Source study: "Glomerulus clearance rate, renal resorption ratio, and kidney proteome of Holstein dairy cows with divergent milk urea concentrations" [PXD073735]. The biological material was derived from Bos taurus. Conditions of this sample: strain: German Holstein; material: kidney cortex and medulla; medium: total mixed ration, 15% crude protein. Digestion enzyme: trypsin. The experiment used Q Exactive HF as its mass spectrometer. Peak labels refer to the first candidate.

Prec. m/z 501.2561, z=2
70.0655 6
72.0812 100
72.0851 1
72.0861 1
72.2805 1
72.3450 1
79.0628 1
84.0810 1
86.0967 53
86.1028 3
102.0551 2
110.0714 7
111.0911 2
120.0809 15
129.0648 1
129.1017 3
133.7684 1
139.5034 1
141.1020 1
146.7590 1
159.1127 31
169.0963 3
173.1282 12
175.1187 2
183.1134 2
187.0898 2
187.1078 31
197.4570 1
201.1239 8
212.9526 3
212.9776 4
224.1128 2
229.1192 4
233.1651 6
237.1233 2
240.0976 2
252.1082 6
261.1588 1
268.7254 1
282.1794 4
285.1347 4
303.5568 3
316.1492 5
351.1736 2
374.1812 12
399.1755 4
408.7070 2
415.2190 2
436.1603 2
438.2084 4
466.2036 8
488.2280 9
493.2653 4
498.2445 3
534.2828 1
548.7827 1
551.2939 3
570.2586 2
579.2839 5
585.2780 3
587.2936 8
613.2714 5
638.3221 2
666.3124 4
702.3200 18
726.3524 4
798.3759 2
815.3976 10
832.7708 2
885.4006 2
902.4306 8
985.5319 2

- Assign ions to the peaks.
  237.12 is y2 +FA; 374.18 is y3 +H; 488.23 is y4 +N; 587.29 is y5 +V; 702.32 is y6 +D; 815.40 is y7 +L; 902.43 is y8 +S; 187.11 is b2 +VS; 415.22 is b4 +LD; 798.38 is y7-NH3; 169.10 is b2-H2O; 282.18 is b3-H2O; 159.11 is a2; 173.13 is int SL-CO; 183.11 is int SL-H2O; 201.12 is int SL; 224.11 is int NH-CO; 229.12 is int LD; 252.11 is int NH; 285.13 is int HF; 316.15 is int SLD; 399.18 is int NHF; 466.20 is int DVNH; 498.24 is int VNHF; 72.08 is imm(V); 86.10 is imm(L/I); 110.07 is imm(H); 120.08 is imm(F)

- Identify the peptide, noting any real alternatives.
  VSLDVNHFA, probability 0.99

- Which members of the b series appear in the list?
  b2 and b4.

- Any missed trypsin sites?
  No.